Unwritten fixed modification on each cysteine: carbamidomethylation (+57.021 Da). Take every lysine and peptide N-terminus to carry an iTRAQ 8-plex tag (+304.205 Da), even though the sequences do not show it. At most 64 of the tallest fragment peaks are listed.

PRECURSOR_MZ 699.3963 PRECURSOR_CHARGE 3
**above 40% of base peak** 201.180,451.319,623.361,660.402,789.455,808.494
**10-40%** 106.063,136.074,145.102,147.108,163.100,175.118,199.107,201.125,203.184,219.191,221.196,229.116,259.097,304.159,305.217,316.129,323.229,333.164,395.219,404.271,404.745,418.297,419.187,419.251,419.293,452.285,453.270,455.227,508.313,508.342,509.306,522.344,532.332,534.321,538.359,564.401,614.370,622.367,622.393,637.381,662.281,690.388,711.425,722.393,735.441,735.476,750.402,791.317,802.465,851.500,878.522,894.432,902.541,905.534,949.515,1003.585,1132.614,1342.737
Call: NIQELTELDIDGK
Confidence: near certain, 99%
Precursor error: +2.3 ppm; Share of listed intensity explained: 29%; Backbone bonds with an ion: 10 of 12; Protein match: Phosphoinositide phosphatase SAC9 (Ahy_A03g011431, A0A445DQQ3); Organism: Arachis hypogaea; Observed mass: 2095.167 Da; Residues the ladder does not order: L8-I10
Marked peaks:
419.25  b1
451.32  y1
508.34  y2
532.33  b2
623.36  y3
660.40  b3
789.46  b4
902.54  b5
1003.59  b6
1132.61  b7
1342.74  b9-H2O

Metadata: The sample material stems from Arachis hypogaea. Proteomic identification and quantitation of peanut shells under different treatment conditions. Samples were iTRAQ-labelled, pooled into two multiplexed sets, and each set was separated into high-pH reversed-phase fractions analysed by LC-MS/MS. Sample details: run type: fraction series; material: shell; extract: high-pH reversed-phase peptide fraction; itraq channels: mixed treatment conditions. The sample was digested using trypsin. Instrument of acquisition: TripleTOF 5600.